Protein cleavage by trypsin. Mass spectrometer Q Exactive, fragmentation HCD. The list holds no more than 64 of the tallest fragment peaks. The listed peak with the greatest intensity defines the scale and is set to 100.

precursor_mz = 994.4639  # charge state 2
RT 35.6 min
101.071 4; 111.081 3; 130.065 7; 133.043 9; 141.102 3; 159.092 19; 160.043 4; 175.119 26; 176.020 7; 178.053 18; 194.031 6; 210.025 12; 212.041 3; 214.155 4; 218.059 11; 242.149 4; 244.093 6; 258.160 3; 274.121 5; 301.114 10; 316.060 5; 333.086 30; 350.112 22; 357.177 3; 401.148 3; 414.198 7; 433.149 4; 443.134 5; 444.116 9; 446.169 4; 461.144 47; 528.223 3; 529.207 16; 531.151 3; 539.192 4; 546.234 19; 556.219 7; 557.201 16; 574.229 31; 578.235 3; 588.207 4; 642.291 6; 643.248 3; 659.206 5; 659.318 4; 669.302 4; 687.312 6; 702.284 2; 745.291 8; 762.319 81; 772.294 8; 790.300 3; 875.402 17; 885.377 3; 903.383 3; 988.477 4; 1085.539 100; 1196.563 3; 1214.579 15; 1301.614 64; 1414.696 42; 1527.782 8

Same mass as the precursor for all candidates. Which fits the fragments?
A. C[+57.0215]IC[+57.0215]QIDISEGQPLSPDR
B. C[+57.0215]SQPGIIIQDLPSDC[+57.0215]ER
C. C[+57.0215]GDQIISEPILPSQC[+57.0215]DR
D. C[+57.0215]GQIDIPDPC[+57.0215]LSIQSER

Answer: C
Matches (b and y ions) = 3 for A, 1 for B, 16 for C and 6 for D.

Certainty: near certain
Fragment annotation: 1085.539 y9, 762.319 y6, 1301.614 y11, 461.144 b4, 1414.696 y12, 574.229 b5, 333.086 b3, 175.119 y1, 546.234 a5, 875.402 y7, 557.201 b5-NH3, 1214.579 y10, 218.059 b2, 301.114 internal GDQ, 133.043 a1, 444.116 b4-NH3, 745.291 y6-NH3, 1527.782 y13, 556.219 b5-H2O, 414.198 internal GDQI, 687.312 b6, 244.093 internal DQ, 443.134 b4-H2O, 242.149 internal QI, 101.071 Q immonium, 659.318 a6, 214.155 internal QI-CO, 988.477 y8, 669.302 b6-H2O, 433.149 y3-NH3, 588.207 internal PSQC[+57.0215]D, 1196.563 y10-H2O, 885.377 b8-H2O, 903.383 b8, 357.177 internal DQI, 578.235 y4